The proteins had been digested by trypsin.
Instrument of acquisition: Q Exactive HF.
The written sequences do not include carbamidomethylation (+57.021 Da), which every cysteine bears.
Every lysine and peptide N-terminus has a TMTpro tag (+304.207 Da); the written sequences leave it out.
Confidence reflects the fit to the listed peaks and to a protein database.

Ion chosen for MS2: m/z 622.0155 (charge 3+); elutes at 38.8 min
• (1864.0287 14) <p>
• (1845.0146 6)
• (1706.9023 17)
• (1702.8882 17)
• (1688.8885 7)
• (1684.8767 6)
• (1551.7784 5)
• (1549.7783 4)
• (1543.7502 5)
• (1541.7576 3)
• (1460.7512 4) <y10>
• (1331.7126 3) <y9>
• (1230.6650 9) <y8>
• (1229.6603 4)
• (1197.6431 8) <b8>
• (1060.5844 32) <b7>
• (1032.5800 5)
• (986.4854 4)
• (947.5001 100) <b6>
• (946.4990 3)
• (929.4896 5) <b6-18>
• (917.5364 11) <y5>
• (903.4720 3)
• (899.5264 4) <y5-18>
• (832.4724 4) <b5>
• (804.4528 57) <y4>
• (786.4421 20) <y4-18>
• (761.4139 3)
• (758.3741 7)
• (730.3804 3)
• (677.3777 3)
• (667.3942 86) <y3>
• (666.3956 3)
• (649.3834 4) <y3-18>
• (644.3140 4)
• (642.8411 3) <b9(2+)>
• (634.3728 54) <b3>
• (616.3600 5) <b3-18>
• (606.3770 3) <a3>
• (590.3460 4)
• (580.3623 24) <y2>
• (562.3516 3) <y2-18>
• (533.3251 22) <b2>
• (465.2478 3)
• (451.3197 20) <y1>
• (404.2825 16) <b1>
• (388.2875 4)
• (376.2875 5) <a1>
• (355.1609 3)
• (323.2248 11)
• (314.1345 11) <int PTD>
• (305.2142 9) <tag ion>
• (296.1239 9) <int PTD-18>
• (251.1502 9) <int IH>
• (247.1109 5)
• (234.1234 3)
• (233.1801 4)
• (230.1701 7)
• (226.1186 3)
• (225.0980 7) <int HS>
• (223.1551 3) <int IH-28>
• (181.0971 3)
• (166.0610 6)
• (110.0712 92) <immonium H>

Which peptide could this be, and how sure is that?
VETPTDIHSEK
Match confidence: 99%

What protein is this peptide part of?
Ankyrin 2 (Ank2, F1M5N3), residues 2232 to 2242; it is shared, with other genes numbering 1.